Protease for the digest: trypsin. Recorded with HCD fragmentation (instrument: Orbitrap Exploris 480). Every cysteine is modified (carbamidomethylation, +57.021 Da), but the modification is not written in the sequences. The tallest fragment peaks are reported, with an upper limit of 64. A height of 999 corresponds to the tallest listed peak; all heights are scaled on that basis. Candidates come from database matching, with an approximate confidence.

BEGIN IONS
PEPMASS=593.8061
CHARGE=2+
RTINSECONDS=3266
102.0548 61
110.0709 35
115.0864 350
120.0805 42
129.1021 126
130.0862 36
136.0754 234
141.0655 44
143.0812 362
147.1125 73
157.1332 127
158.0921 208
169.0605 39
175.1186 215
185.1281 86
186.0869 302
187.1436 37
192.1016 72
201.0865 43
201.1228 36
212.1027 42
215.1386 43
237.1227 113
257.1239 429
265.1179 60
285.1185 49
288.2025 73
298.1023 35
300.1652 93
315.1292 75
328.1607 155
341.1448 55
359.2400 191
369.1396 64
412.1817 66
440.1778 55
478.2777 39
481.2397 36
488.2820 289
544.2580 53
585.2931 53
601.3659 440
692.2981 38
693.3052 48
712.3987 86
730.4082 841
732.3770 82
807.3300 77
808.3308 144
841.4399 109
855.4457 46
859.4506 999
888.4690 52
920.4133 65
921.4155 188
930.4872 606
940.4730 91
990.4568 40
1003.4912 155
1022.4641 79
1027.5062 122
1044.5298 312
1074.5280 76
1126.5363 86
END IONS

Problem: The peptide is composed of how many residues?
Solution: Number of residues: 11.

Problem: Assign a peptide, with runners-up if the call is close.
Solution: AANAEELEALR (confidence 99%)

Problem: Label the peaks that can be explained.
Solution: {"imm(E)": 102.0548, "a2": 115.0864, "b2": 143.0812, "y1-17": 158.0921, "y1": 175.1186, "internal AN": 186.0869, "internal AE": 201.0865, "b3": 257.1239, "y2": 288.2025, "a4": 300.1652, "internal NAE": 315.1292, "b4": 328.1607, "y3": 359.2400, "b5-17": 440.1778, "y4": 488.2820, "p-17(2+)": 585.2931, "y5": 601.3659, "y6-18": 712.3987, "y6": 730.4082, "y7-18": 841.4399, "y7": 859.4506, "y8": 930.4872, "y9-17": 1027.5062, "y9": 1044.5298}
Apparently also in the isolation window: LADGVEVEVEK [z=2] - y1 147.1125, b2 185.1281, y6 732.3770, y8 888.4690, y9 1003.4912, y10 1074.5280